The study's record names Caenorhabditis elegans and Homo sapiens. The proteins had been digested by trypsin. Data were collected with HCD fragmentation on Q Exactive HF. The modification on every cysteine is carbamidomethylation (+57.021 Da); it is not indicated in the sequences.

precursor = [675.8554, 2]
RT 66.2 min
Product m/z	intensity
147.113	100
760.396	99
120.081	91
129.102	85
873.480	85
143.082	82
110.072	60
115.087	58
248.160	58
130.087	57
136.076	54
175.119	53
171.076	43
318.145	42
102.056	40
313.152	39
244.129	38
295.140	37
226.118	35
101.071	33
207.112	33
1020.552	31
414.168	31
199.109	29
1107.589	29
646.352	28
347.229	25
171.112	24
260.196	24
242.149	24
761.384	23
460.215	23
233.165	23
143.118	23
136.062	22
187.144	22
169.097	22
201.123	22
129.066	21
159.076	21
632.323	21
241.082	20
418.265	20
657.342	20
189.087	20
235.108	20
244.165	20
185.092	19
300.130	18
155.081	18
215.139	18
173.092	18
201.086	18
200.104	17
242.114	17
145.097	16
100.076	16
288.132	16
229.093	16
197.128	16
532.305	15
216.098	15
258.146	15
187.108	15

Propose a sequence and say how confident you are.
AATSFINNNAVTK, probability 99%

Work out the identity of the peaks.
115.09: a(2), 120.08: imm. F, 129.10: y(1)-H2O, 130.09: y(1)-NH3, 143.08: b(2), 143.12: int AV-CO, 145.10: int AT-CO, 147.11: y(1), 155.08: int AT-H2O, 171.08: int TS-H2O, 171.11: int AV, 173.09: int AT, 189.09: int TS, 201.12: int VT, 207.11: int SF-CO, 226.12: b(3)-H2O, 229.09: int NN, 235.11: int SF, 244.13: b(3), 248.16: y(2), 300.13: int NNA, 313.15: b(4)-H2O, 347.23: y(3), 418.27: y(4), 460.22: b(5)-H2O, 532.31: y(5), 646.35: y(6), 760.40: y(7), 873.48: y(8), 1020.55: y(9), 1107.59: y(10)

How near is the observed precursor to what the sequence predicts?
Calculation gives m/z 675.8542, hence an error of +1.7 ppm.

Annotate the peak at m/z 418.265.
m/z: 418.265 | Ion: y(4) | Description: the last 4 residues (AVTK), charge 1+